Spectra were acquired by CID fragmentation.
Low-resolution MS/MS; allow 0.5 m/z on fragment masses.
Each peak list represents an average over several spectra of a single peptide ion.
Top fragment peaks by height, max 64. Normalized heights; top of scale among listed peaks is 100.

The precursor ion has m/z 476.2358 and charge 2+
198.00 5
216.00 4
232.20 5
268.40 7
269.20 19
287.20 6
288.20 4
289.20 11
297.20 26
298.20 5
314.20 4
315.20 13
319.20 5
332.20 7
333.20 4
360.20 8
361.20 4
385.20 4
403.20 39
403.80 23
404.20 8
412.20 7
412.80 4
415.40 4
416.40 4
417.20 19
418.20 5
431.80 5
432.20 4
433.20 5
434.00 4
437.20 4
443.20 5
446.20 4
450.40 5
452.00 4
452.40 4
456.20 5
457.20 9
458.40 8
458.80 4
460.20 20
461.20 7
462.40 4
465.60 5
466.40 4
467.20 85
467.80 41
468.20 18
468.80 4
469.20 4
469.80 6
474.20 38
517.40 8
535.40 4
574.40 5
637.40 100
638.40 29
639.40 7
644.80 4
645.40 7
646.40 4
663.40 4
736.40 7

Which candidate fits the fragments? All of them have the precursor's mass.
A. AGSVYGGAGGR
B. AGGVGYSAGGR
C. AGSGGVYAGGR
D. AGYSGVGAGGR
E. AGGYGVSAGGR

A.

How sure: 0.99
Assigned peaks: 232.20 y2 | 287.20 a4 | 289.20 y3 | 297.20 b4-H2O | 315.20 b4 | 360.20 y4 | 403.20 y9-H2O++ | 417.20 y5 | 418.20 y5 13C | 457.20 y6-NH3 | 460.20 b5-H2O | 461.20 b5-H2O 13C | 467.20 p-H2O++ | 474.20 y6 | 637.40 y7 | 638.40 y7 13C | 645.40 b8-H2O | 646.40 b8-H2O 13C | 663.40 b8 | 736.40 y8